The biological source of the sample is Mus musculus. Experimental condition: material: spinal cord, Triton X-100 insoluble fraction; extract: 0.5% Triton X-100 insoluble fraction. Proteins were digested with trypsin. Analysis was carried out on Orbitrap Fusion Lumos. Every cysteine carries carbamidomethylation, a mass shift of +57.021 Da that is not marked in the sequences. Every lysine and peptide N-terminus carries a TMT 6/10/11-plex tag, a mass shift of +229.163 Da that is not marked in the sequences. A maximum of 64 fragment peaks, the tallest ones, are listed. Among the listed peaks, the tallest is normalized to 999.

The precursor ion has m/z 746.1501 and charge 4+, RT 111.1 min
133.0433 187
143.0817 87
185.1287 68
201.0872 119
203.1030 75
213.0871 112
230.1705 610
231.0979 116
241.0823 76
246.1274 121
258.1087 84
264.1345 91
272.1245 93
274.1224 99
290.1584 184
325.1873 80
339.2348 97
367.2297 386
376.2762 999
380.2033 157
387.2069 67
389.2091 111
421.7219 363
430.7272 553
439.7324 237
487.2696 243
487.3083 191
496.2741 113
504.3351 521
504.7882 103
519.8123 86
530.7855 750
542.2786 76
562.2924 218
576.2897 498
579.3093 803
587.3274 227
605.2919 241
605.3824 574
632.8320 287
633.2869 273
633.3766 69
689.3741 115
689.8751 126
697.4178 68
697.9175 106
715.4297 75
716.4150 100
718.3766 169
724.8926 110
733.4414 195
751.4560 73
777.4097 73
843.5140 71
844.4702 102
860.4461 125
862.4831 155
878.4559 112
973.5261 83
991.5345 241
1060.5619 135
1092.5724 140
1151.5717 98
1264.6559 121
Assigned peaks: 133.0433 Imm-C(cam), 143.0817 int(AA), 185.1287 int(IA), 201.0872 int(AE), 203.1030 int(TT), 213.0871 int(PD), 230.1705 intact tag, 231.0979 int(TE), 246.1274 int(LC-CO), 258.1087 int(EQ), 272.1245 int(AAE), 274.1224 int(LC), 290.1584 b3++, 339.2348 a1+, 367.2297 b1+, 376.2762 y1+, 380.2033 b5-H2O++, 387.2069 int(LCL), 389.2091 b5++, 430.7272 b6-H2O++, 439.7324 b6++, 487.2696 b7-H2O++, 487.3083 y2-NH3+, 496.2741 b7++, 504.3351 y2+, 576.2897 b8++, 579.3093 b3+, 605.3824 y3+, 632.8320 b9++, 689.3741 b10++, 689.8751 b10++ 13C, 715.4297 y4-H2O+, 716.4150 y4-NH3+, 724.8926 b11++, 733.4414 y4+, 777.4097 b5+, 844.4702 y5-H2O+, 860.4461 b14++, 862.4831 y5+, 878.4559 b6+, 973.5261 b7-H2O+, 991.5345 b7+, 1092.5724 y7+, 1151.5717 b8+, 1264.6559 b9+
Interpretation: HPDPTTLCLIAAEAGLTEEQTQK
Assignment confidence: confident
Could also be: none
Chemical formula: C123[13C]8H215N31[15N]2O43S
Calculated monoisotopic mass: 2980.5581 Da
Matched intensity: 75%
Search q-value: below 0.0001
Measured neutral mass: 2980.571 Da
Order taken from the database: P2-D3, P4-T5, A12-A14, G15-L16, T17-E18